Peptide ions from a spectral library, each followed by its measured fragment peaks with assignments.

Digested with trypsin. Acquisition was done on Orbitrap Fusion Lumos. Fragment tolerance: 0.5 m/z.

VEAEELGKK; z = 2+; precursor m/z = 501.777
[183.12,1]
[201.18,18] [a2+]
[229.11,16] [b2+]
[275.29,1] [y2+]
[300.19,2] [b3+]
[330.18,3]
[332.25,4] [y3+]
[387.89,5] [y7++]
[423.62,1]
[428.06,1]
[429.29,2]
[436.67,2]
[440.91,1]
[443.42,14] [y8-H2O++]
[445.40,12] [y4+]
[452.46,7] [y8++]
[459.11,2]
[469.53,1]
[483.96,5]
[492.82,4] [precursor-H2O++]
[556.34,2]
[574.39,8] [y5+]
[628.33,2]
[646.38,1]
[664.37,1]
[685.51,2] [y6-H2O+]
[703.45,11] [y6+]
[738.53,1]
[756.48,3] [y7-H2O+]
[774.48,100] [y7+]
[792.54,2]
[817.44,1]
[874.56,1]
[885.53,8] [y8-H2O+]
[903.51,43] [y8+]
Reliability: 0.99

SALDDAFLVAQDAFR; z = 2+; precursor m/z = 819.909
[302.06,8]
[315.16,9]
[357.16,10]
[387.26,14] [b4+]
[393.30,14] [y3+]
[415.34,14]
[456.28,11]
[473.96,12]
[484.23,15] [b5-H2O+]
[508.30,12] [y4+]
[527.35,15]
[534.33,11]
[555.26,22] [b6-H2O+]
[571.57,10]
[573.37,14] [b6+]
[584.00,10]
[589.26,17]
[607.18,11]
[619.58,10]
[626.39,13]
[636.38,23] [y5+]
[652.01,9]
[657.47,9]
[664.51,10]
[674.34,19]
[683.97,17]
[689.31,13]
[691.42,9]
[702.25,23]
[705.60,15]
[707.39,86] [y6+]
[715.57,9]
[718.54,13]
[720.37,15] [b7+]
[723.93,11]
[726.42,11]
[734.46,13]
[739.42,8]
[753.61,9]
[755.47,13]
[774.31,9]
[783.48,9]
[788.59,12]
[797.63,10]
[801.35,27]
[806.45,91] [y7+]
[833.53,11] [b8+]
[901.21,10]
[909.67,9]
[919.48,89] [y8+]
[933.53,16]
[943.52,67]
[947.69,10]
[1049.67,10]
[1066.60,100] [y9+]
[1087.02,8]
[1137.61,45] [y10+]
[1154.67,13]
[1172.79,9]
[1218.78,13]
[1252.73,39] [y11+]
[1348.80,11]
[1367.76,48] [y12+]
[1480.90,12] [y13+]
Reliability: 0.99

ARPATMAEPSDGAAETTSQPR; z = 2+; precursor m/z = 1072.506
[211.15,10] [b2-NH3+]
[228.32,6] [b2+]
[255.11,6] [y2-NH3+]
[601.34,5] [y12-H2O++]
[628.43,6] [b6+]
[665.33,5]
[689.45,16] [y6+]
[717.39,5]
[728.50,5] [b15++]
[779.62,6]
[784.44,6]
[800.50,11] [a8+]
[818.58,6] [y7+]
[828.49,46] [b8+]
[838.45,5]
[853.41,7]
[867.55,17]
[881.31,5]
[889.60,10] [y8+]
[899.58,11]
[912.81,7]
[916.39,10]
[922.57,5]
[927.63,11]
[939.76,15]
[945.35,6]
[950.51,8]
[959.27,16] [y19++]
[964.35,5]
[967.38,6]
[970.66,6]
[974.48,7]
[977.56,5]
[987.60,11]
[990.80,5]
[992.61,5]
[994.93,7]
[999.63,8] [y10-H2O+]
[1009.72,9]
[1011.69,12]
[1017.57,100] [y10+]
[1019.72,10]
[1028.46,9]
[1029.56,17]
[1032.60,7]
[1050.77,46]
[1055.59,21]
[1063.79,53] [precursor-H2O++]
[1127.58,95] [b11+]
[1132.55,6] [y11+]
[1255.69,8] [b13+]
[1316.66,74] [y13+]
[1326.78,7] [b14+]
[1427.75,7]
[1445.72,12] [y14+]
[1455.72,19] [b15+]
[1516.72,13] [y15+]
[1647.87,8] [y16+]
[1744.97,5] [b18+]
[1748.87,6] [y17+]
[1845.06,8]
[1872.97,15] [b19+]
[1916.97,42] [y19+]
[1987.96,5]
Reliability: 0.99